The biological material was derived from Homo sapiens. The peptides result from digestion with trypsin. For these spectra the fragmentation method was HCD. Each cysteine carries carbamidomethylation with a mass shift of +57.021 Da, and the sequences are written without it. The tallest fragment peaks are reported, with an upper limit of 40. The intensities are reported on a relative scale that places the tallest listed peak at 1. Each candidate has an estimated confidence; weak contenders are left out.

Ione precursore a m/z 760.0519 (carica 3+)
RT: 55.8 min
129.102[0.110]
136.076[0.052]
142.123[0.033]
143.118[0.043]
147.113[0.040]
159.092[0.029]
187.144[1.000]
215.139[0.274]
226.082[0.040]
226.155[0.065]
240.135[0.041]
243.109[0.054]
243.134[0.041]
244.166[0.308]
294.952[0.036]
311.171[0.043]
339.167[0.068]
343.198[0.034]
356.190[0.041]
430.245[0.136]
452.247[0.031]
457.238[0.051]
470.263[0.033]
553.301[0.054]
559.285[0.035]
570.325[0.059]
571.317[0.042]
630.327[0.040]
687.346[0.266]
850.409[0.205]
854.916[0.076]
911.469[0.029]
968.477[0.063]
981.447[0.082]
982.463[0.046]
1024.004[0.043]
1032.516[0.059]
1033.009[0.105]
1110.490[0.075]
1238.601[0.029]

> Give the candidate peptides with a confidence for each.
TLQNILEVEKEMYGAEWPK 99%

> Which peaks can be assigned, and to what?
y1-18: 129.10
imm Y: 136.08
y1: 147.11
imm W: 159.09
a2: 187.14
b2: 215.14
y2-18: 226.16
internal QN: 243.11
internal LE: 243.13
y2: 244.17
b3: 343.20
internal LQN: 356.19
y3: 430.25
b4: 457.24
internal NILE: 470.26
b5-17: 553.30
y4: 559.29
b5: 570.33
y5: 630.33
y6: 687.35
y7: 850.41
y14^2: 854.92
y15^2: 911.47
y16^2: 968.48
y8: 981.45
y17-17^2: 1024.00
y17^2: 1032.52
y17^2 13C: 1033.01
y9: 1110.49
y10: 1238.60

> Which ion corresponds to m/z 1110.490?
It is y9 at m/z 1110.490: the last 9 residues (EMYGAEWPK), charge 1+.

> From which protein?
Glycolipid transfer protein (GLTP, Q9NZD2), residues 69 to 87.

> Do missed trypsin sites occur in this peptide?
1, located after K10.